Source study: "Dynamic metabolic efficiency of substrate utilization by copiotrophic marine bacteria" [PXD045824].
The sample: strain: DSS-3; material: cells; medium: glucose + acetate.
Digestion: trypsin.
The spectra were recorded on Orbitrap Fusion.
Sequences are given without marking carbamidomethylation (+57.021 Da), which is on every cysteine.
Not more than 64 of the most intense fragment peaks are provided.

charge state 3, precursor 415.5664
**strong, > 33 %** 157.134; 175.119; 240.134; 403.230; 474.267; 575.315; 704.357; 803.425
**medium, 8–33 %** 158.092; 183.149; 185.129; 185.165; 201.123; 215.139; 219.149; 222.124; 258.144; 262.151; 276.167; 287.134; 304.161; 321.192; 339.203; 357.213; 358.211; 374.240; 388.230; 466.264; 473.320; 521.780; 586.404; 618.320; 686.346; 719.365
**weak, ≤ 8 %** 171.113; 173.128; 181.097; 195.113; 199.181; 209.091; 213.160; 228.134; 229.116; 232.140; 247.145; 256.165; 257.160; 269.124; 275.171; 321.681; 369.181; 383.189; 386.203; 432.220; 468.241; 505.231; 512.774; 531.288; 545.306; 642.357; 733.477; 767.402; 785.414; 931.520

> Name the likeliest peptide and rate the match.
AIEKVETAVER (99%)

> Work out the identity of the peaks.
| m/z | ion |
|---|---|
| 157.134 | a2 |
| 803.425 | y7 |
| 704.357 | y6 |
| 240.134 | internal EK-H2O |
| 175.119 | y1 |
| 575.315 | y5 |
| 403.230 | y3 |
| 474.267 | y4 |
| 304.161 | y2 |
| 357.213 | internal EKV |
| 258.144 | internal EK |
| 185.129 | b2 |
| 686.346 | y6-H2O |
| 339.203 | internal EKV-H2O |
| 521.780 | y9-H2O(2+) |
| 158.092 | y1-NH3 |
| 466.264 | y8(2+) |
| 287.134 | y2-NH3 |
| 201.123 | internal VE-CO |
| 229.116 | internal VE |
| 785.414 | y7-H2O |
| 931.520 | y8 |
| 171.113 | internal AV |
| 386.203 | y3-NH3 |

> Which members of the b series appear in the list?
b2.